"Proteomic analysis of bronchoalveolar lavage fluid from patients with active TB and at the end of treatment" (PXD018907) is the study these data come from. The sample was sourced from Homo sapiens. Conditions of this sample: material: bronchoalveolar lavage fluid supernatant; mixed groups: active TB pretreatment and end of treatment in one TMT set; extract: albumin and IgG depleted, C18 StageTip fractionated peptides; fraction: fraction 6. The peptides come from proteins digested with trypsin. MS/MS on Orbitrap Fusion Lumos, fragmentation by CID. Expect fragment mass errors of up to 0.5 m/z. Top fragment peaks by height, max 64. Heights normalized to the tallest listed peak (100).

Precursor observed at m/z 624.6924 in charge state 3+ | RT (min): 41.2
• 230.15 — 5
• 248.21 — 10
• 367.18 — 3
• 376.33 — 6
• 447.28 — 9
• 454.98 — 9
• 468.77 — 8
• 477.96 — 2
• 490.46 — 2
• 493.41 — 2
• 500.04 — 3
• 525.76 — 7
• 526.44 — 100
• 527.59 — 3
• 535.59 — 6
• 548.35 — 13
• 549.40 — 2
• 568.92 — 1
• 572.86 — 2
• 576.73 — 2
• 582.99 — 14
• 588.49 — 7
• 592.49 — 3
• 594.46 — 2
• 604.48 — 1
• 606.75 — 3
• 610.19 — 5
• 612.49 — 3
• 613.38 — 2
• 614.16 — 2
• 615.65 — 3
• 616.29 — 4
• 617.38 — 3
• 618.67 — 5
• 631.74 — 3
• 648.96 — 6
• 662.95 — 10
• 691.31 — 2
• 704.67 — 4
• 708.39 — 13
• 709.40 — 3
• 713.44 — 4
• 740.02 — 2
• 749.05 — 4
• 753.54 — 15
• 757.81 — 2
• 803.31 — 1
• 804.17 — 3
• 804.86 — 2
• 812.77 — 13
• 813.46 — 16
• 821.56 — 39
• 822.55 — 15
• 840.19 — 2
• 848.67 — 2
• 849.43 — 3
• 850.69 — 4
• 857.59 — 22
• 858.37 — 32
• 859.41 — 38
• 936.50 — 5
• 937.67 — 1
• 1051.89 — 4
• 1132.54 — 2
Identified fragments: 376.33 y1, 447.28 y2, 753.54 y12 2+, 367.18 b1, 594.46 b3, 821.56 b5, 713.44 b11 2+, 749.05 b12 2+, 708.39 y4-NH3, 616.29 b10-H3PO4 2+, 526.44 y8 2+ or y3-H2O, 709.40 y4-NH3 M+1, 822.55 b5 M+1
Peptide: (+229.16)-HARLNAALAT(+79.97)PAK(+229.16)
Probability: 0.45
Neutral mass: 1871.055 Da